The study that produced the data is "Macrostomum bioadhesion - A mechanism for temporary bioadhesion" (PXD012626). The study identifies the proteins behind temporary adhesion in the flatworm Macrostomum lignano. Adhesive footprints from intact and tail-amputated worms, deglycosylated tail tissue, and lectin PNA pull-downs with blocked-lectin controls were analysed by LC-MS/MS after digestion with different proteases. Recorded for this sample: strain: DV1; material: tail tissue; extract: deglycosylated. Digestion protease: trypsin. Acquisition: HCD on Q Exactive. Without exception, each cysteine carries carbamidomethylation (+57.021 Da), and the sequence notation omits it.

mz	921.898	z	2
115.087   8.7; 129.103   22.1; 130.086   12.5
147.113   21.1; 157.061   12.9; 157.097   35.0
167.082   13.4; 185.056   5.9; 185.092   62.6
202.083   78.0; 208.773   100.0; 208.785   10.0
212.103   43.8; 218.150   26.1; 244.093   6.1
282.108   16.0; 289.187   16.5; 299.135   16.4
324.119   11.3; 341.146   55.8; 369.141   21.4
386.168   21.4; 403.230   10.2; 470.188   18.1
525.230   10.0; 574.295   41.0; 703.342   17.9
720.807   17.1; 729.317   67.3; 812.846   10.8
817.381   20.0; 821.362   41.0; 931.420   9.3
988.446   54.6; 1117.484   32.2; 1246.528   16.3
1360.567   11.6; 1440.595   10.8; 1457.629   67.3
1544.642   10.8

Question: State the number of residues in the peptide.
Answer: Number of residues: 18.

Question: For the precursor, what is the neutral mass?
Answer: A neutral mass of 1841.781 Da follows from (m/z − 1.00728) × 2.

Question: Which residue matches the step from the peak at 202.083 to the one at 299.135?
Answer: Peak-to-peak difference 97.052; matches proline (P), residue mass 97.053.

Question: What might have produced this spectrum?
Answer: {"SNPSPNEEGNNEGNNAAK": 0.99}

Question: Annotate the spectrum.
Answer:
- y1-H2O, 129.103
- y1-NH3, 130.086
- y1, 147.113
- internal-PS-CO, 157.097
- internal-PS-H2O, 167.082
- b2-NH3, 185.056
- internal-PS, 185.092
- b2, 202.083
- internal-NP, 212.103
- y2, 218.150
- internal-NE, 244.093
- b3-NH3, 282.108
- y3, 289.187
- b3, 299.135
- internal-PNE, 341.146
- b4-NH3, 369.141
- b4, 386.168
- y4, 403.230
- internal-PNEE, 470.188
- internal-PSPNE, 525.230
- y6, 574.295
- y7, 703.342
- y14-NH3 2+, 720.807
- y14 2+, 729.317
- y16-NH3 2+, 812.846
- y8, 817.381
- y16 2+, 821.362
- y9, 931.420
- y10, 988.446
- y11, 1117.484
- y12, 1246.528
- y13, 1360.567
- y14-NH3, 1440.595
- y14, 1457.629

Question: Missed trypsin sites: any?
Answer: There are none.

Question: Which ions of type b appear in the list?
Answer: b2, b3 and b4.

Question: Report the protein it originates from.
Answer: Amino acid transporter (BOX15_Mlig018090g2, A0A267GPK7), residues 15 to 32 (shared; other genes: 2).